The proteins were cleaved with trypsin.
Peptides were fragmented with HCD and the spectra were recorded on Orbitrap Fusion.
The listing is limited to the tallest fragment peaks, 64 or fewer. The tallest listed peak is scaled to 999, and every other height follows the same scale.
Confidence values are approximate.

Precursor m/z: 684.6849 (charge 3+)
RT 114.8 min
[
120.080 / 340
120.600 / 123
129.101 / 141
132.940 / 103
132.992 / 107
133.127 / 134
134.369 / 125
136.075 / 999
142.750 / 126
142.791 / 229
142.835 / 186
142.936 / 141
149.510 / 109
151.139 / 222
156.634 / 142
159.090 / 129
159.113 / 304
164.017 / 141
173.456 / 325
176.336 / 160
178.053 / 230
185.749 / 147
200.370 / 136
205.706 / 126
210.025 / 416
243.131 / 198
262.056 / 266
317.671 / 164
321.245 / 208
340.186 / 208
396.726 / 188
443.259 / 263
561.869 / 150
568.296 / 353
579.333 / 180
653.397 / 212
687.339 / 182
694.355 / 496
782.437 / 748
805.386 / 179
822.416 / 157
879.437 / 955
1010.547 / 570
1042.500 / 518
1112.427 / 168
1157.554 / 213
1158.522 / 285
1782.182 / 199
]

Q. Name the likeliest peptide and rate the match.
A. K[+4.0251]FYPLEIDYGQDEEAVK[+4.0251]
Confidence: almost certain
Not ruled out: n/a

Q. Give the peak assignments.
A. imm Y = 136.08; y8+ = 879.44; b6+ = 782.44; b8+ = 1010.55; y9+ = 1042.50; y6+ = 694.36; internal PLEID = 568.30; imm F = 120.08; b3+ = 443.26; y1+ = 151.14; b5+ = 653.40; y3+ = 321.25; internal PLE = 340.19; y5+ = 579.33; y7+ = 822.42; y1-H2O+ = 133.13

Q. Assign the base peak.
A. It is imm Y at m/z 136.075: the immonium ion of tyrosine.

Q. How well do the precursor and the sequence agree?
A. The theoretical value, m/z 684.6852, yields a relative error of -0.5 ppm.